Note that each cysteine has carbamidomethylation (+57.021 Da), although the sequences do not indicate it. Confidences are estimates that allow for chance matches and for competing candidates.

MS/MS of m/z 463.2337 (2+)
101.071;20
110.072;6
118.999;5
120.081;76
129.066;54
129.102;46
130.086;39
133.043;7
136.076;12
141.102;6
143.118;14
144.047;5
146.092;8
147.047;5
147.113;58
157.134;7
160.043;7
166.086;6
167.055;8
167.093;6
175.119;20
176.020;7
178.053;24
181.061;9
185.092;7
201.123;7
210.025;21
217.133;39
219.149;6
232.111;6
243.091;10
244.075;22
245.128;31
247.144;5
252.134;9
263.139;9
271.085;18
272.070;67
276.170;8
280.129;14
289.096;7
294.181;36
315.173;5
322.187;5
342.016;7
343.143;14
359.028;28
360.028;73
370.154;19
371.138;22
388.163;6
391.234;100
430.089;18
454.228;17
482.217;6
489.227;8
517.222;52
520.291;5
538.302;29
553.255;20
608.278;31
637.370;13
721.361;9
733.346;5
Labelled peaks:
147.113 y1
294.181 y2
391.234 y3
538.302 y4
637.370 y5
289.096 b2
388.163 b3
129.102 y1-H2O
130.086 y1-NH3
276.170 y2-H2O
520.291 y4-H2O
271.085 b2-H2O
272.070 b2-NH3
370.154 b3-H2O
371.138 b3-NH3
517.222 b4-H2O
101.071 a1
454.228 parent-H2O++
217.133 internal FP-CO
219.149 internal VF-CO
245.128 internal FP
247.144 internal VF
120.081 immonium F
133.043 immonium C(cam)
Shortlist: {"QCVFPFK": 0.99}
Calculated mass: 924.4528 Da; Precursor error: +0.1 ppm; Explained intensity: 57%; Cleavages seen: 5 of 6; Measured neutral mass: 924.453 Da

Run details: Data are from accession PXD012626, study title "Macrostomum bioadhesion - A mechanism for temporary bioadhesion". Derived from Macrostomum lignano. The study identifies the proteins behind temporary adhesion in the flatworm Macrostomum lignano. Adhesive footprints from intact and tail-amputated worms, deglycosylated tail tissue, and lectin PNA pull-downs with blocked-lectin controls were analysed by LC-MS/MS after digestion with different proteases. Footprint, tail tissue or PNA pull-down proteins reduced (DTT), alkylated (iodoacetamide), digested with trypsin, chymotrypsin, V8, LysC or LysN, ZipTip C18 cleanup; nano-HPLC C18 column coupled to Q Exactive. The sample: strain: DV1; material: adhesive footprints. Enzyme: trypsin. The spectra come from Q Exactive, and fragmentation was by HCD.